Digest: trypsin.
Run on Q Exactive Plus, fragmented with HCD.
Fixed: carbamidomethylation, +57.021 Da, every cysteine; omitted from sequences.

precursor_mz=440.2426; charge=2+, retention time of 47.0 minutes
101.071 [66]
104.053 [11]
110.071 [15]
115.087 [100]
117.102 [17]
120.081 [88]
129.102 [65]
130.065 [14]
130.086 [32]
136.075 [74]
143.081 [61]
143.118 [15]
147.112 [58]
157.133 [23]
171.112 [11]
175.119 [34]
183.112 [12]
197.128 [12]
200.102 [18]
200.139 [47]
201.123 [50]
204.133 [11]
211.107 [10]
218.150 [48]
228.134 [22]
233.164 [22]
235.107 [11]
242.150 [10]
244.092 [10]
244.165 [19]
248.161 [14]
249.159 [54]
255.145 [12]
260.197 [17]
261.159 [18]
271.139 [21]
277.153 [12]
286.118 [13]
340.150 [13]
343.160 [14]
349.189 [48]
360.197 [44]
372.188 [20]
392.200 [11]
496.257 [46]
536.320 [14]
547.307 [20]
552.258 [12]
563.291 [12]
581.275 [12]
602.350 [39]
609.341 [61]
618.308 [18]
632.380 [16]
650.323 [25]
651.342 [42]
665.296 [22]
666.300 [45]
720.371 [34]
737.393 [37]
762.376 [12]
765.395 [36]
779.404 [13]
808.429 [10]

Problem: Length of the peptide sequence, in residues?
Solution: 8 residues long.

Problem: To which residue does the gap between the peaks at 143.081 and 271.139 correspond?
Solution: With a residue mass of 128.059, glutamine (Q) matches the gap of 128.058.

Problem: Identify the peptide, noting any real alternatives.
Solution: AAQLFMAK
Chance of being right: 99%

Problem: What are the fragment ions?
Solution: 101.071 -> Q immonium | 104.053 -> M immonium | 115.087 -> a2 | 120.081 -> F immonium | 129.102 -> y1-18 | 130.086 -> y1-17 | 143.081 -> b2 | 147.112 -> y1 | 200.139 -> y2-18 | 201.123 -> y2-17 | 218.150 -> y2 | 271.139 -> b3 | 349.189 -> y3 | 392.200 -> internal LFM | 496.257 -> y4 | 609.341 -> y5 | 720.371 -> y6-17 | 737.393 -> y6 | 808.429 -> y7

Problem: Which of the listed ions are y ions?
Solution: y1, y2, y3, y4, y5, y6 and y7.

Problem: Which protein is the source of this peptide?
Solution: ACB domain-containing protein (AXG93_4368s2040, A0A176VY59), residues 32 to 39 (not unique: other genes encoding it, 1).

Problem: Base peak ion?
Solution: m/z 115.087, ion a2, the first 2 residues (AA), charge 1+, minus CO.